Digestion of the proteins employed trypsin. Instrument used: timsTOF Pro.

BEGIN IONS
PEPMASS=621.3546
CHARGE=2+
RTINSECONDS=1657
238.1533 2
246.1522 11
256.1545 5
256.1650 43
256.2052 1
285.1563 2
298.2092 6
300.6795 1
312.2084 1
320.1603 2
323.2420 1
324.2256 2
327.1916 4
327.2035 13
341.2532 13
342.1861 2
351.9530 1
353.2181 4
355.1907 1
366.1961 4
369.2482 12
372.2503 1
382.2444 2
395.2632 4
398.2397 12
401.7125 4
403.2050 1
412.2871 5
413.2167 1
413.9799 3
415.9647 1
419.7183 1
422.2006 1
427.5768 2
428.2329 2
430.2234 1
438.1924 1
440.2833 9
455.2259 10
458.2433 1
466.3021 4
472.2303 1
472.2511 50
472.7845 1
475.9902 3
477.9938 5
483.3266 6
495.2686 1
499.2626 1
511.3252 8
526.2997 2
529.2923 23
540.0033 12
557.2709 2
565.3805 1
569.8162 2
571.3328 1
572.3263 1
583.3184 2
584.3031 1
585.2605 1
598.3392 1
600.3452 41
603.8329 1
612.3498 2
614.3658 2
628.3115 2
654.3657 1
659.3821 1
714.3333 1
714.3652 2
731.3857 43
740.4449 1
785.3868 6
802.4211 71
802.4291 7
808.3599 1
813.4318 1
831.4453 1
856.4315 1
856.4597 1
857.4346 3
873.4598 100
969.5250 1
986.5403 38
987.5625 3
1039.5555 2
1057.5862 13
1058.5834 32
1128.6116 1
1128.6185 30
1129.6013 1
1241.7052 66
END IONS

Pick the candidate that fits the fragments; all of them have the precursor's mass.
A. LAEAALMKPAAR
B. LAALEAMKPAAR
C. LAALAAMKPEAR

The answer is C. b and y ions with a match: 4 for A, 8 for B and 16 for C.

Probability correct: 99%
Ion assignments:
- b3-H2O, 238.1533
- y2, 246.1522
- b3, 256.1650
- int(AALA), 327.2035
- a4, 341.2532
- y6++, 366.1961
- b4, 369.2482
- y7++, 401.7125
- y8-H2O++, 428.2329
- b5, 440.2833
- y4-NH3, 455.2259
- y4, 472.2511
- a6, 483.3266
- b6, 511.3252
- y10++, 529.2923
- y5-NH3, 583.3184
- y5, 600.3452
- precursor-H2O++, 612.3498
- y6-NH3, 714.3652
- y6, 731.3857
- y7, 802.4211
- y8-NH3, 856.4315
- y8, 873.4598
- y9-NH3, 969.5250
- y9, 986.5403
- y10, 1057.5862
- y11, 1128.6185
- precursor, 1241.7052